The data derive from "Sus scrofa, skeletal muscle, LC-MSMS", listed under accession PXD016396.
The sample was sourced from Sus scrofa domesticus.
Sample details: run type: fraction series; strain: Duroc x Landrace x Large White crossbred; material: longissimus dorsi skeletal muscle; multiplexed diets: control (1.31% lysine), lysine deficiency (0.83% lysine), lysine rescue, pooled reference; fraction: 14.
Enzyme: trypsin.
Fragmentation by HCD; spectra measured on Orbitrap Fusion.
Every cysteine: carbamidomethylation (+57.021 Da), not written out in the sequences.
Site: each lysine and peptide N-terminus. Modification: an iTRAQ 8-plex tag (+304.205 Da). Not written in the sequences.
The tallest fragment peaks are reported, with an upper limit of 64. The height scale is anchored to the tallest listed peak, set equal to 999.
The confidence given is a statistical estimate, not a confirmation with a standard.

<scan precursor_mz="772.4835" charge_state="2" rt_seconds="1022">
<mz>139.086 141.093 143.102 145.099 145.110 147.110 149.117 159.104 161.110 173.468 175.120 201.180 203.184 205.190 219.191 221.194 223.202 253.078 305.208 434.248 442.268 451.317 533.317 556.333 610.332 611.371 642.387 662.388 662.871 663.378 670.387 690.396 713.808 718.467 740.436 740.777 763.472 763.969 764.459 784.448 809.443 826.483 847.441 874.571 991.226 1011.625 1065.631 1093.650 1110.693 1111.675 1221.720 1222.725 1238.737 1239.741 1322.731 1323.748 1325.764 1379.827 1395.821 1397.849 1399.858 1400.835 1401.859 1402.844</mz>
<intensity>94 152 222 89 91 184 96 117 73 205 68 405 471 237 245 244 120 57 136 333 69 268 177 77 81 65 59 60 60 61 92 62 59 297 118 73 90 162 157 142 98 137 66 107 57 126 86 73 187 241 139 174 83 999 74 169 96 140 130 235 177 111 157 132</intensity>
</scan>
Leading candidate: EVHRPGLK
Match confidence: strong
Chemical formula: C55[13C]14H118N20[15N]2O17 | Error: +4.5 ppm | Protein's organism: Sus scrofa | Measured neutral mass: 1542.952 Da | Order taken from the database: P5-L7
Assigned peaks: 305.208 = tag ion, 434.248 = b1, 451.317 = y1, 533.317 = b2, 642.387 = a3, 670.387 = b3, 718.467 = y4, 763.472 = prec-18^2+, 763.969 = prec-17^2+, 809.443 = b4-17, 826.483 = b4, 874.571 = y5, 1011.625 = y6, 1065.631 = a7, 1093.650 = b7, 1110.693 = y7